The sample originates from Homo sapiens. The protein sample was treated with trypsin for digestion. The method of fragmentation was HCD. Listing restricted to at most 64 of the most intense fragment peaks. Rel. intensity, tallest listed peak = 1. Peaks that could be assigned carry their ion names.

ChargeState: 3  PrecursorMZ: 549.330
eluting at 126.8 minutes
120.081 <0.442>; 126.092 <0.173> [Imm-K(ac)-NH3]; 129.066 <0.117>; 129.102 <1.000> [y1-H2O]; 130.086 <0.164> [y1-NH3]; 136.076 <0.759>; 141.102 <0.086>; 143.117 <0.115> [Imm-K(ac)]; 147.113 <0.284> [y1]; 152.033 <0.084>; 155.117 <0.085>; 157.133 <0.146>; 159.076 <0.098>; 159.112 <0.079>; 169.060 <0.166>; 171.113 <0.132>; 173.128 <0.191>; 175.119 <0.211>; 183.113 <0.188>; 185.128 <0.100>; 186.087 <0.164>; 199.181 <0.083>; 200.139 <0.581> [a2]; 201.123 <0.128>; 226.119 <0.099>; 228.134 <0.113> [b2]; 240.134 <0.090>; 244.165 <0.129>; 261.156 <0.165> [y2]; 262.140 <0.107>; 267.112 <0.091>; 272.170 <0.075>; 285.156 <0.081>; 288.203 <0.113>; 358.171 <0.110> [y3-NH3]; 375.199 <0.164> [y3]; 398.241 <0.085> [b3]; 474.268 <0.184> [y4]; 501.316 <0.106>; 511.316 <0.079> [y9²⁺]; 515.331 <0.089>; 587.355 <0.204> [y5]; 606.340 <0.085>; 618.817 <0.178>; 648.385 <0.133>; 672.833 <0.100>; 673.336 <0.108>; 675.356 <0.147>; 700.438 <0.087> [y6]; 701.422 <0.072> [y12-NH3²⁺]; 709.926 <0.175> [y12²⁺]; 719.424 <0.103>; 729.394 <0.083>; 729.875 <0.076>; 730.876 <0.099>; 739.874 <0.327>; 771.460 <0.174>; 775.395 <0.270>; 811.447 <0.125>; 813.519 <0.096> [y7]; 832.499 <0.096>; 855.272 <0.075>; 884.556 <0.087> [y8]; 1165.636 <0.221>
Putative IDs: {"NLK(ac)NLHALILVNNK": 0.60, "(ac)-NLKNLHALILVNNK": 0.35}
Protein's organism: Homo sapiens
Observed mass: 1644.968 Da